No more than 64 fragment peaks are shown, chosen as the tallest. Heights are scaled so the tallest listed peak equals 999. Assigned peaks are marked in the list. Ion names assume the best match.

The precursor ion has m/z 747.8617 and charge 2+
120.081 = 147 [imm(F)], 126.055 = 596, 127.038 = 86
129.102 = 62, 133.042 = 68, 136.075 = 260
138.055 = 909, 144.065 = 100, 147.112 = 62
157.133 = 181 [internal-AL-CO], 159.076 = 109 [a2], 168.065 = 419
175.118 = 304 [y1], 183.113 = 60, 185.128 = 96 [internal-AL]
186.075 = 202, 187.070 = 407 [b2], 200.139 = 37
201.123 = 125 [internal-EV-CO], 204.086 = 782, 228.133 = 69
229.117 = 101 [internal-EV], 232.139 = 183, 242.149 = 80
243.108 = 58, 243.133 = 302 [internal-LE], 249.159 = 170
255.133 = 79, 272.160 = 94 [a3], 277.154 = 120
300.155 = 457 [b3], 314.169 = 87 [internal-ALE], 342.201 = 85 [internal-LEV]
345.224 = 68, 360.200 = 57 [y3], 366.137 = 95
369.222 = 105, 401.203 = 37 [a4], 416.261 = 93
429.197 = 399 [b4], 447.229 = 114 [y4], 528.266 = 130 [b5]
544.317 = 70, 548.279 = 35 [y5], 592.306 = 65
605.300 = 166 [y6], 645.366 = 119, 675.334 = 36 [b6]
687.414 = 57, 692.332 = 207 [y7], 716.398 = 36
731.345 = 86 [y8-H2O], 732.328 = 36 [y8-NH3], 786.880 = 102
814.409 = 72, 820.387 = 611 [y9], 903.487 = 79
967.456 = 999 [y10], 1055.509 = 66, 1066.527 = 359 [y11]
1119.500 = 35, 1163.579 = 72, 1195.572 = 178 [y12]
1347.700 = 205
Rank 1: DALEVFAGSGTSGQR, very high, 99%
Modified residues: none
Matched intensity: 51%
Bonds covered: 11 of 14
Order not shown by the fragments: D1-A2, A7-G8, G13-Q14

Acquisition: Sample species: Homo sapiens. The sample: material: urine; clinical group: healthy; extract: protein fraction (ultrafiltration retentate, digested); fraction: fraction 3-5; method: LC-MS/MS, Q Exactive. Fragmentation | HCD.